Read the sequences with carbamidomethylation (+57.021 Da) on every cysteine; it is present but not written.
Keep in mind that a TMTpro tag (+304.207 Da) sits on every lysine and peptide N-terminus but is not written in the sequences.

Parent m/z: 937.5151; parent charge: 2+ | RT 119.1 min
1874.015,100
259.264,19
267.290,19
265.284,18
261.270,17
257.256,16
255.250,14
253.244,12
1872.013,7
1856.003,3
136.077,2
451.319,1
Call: LSSGYYDFSVK [60%]; another sequence or form [40%]
Precursor neutral mass: 1873.016 Da
Fragment matches: immonium Y (136.077), y1 (451.319), precursor (1874.015)

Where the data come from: Sample from Cricetulus griseus. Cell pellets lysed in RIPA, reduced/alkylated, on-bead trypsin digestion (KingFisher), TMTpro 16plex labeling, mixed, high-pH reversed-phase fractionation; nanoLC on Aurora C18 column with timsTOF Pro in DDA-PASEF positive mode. Enzyme used for proteolysis: trypsin. Measurements were performed with timsTOF Pro as the instrument.